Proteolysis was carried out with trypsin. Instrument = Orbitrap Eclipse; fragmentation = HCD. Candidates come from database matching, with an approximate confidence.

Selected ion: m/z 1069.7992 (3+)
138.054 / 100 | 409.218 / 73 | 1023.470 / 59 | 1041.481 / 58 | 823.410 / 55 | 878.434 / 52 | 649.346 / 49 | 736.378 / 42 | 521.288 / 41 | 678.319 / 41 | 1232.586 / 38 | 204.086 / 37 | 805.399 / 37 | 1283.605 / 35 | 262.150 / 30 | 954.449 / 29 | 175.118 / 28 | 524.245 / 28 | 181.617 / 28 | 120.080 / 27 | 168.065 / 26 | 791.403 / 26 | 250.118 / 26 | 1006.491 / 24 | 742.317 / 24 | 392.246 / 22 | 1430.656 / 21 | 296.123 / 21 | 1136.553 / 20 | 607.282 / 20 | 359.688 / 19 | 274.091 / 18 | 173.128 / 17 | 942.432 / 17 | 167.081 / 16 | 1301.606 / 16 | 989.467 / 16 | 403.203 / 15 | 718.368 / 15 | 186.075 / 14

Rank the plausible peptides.
[TMTpro]-SEQSSMSIEFGQES[Phospho]PEQSLAM[Oxidation]DFSR
Confidence in the match: 95%

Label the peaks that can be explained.
y3+ = 409.22, b7-H2O+ = 1023.47, b7+ = 1041.48, b5+ = 823.41, y8-CH4SO+ = 878.43, b3+ = 649.35, b4+ = 736.38, b2+ = 521.29, y6-CH4SO+ = 678.32, y11-CH4SO+ = 1232.59, b5-H2O+ = 805.40, b9+ = 1283.61, y2+ = 262.15, b6+ = 954.45, y1+ = 175.12, y4+ = 524.25, imm(F) = 120.08, y7-CH4SO+ = 791.40, y9-CH4SO+ = 1006.49, y6+ = 742.32, b1+ = 392.25, b8-H2O+ = 1136.55, y5-CH4SO+ = 607.28, y8+ = 942.43, b4-H2O+ = 718.37

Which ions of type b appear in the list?
b1, b2, b3, b4, b5, b6, b7 and b9.

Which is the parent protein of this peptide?
Microtubule-associated protein 1B (MAP1B, P46821), residues 1640 to 1664.

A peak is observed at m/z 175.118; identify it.
m/z: 175.118 | Ion: y1+ | Description: the last residue (R), charge 1+

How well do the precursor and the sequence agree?
The m/z calculates to 1069.7988, so the error is +0.4 ppm.